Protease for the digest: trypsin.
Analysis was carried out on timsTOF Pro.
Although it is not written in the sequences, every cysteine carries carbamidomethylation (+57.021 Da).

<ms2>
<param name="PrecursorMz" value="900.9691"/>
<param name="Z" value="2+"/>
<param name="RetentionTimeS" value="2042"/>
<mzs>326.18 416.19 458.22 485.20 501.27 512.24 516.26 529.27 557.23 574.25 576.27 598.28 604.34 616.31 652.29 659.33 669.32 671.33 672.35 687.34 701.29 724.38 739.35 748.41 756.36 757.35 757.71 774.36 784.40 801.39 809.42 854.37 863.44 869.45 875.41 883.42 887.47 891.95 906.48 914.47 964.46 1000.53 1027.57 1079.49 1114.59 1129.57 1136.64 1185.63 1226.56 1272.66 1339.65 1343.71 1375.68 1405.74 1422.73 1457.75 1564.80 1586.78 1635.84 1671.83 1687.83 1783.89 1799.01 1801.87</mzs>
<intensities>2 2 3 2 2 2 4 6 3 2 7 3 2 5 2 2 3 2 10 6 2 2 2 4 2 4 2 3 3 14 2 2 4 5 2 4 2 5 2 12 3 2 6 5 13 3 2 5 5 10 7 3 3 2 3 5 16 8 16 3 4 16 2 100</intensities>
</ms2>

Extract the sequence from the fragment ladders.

Precursor m/z 900.9691, charge 2+, neutral mass 1799.924 Da.

y series read C-terminus first; origin at water plus a proton (19.018):
y 516.26: +497.24 = a gap that this step does not resolve
y 672.35: +156.09 = a gap, perhaps R, or G + V
y 801.39: +129.04 = E
y 914.47: +113.08 = L/I
y 1027.57: +113.10 = L/I
y 1114.59: +87.02 = S
y 1185.63: +71.04 = A
y 1272.66: +87.03 = S
y 1343.71: +71.05 = A
y 1457.75: +114.04 = N
y 1586.78: +129.03 = E
y 1687.83: +101.05 = T
Last y -> MH+ (whole peptide): 113.10 = L/I

b ions: N-terminus first, starting mass one proton (1.007):
b 458.22: +457.21 = a gap that this step does not resolve
b 529.27: +71.05 = A
b 687.34: +158.07 = a gap, perhaps A + S, or G + T
b 774.36: +87.02 = S
b 1000.53: +226.17 = a gap consistent with L/I + L/I
b 1129.57: +129.04 = E
b 1422.73: +293.16 = a gap, perhaps H + R
b 1564.80: +142.07 = a gap consistent with A + A
b 1635.84: +71.04 = A
Delta mass, final b ion to full peptide (MH+ minus water): 147.08 = F

Joining the ladders at b 1422.73 and y 516.26: 137.05 = H

These steps get as far as LTENASASLLE{156.09}H{142.07}AF, leaving the gaps open. Read L as L or I.

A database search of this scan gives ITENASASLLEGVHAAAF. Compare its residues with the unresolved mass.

- GV: calculated 156.090, observed 156.09
- AA: calculated 142.074, observed 142.07
The peptide's calculated mass is 1799.905 Da.

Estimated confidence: secure
Peak annotations:
b17+ 1635.84
b16+ 1564.80
y8+ 801.39
y11+ 1114.59
y9+ 914.47
y13+ 1272.66
y7+ 672.35
y16+ 1586.78
b5+ 529.27
b7+ 687.34
y10+ 1027.57
y12+ 1185.63
prec-H2O++ 891.95
b9-H2O+ 869.45
y15+ 1457.75
y5+ 516.26
y17+ 1687.83
b6-H2O+ 598.28
b11+ 1129.57
b8+ 774.36
y14+ 1343.71
b14+ 1422.73
b4+ 458.22
b7-H2O+ 669.32
b17-H2O++ 809.42
b10+ 1000.53
b5-NH3+ 512.24
a5+ 501.27
b8-H2O+ 756.36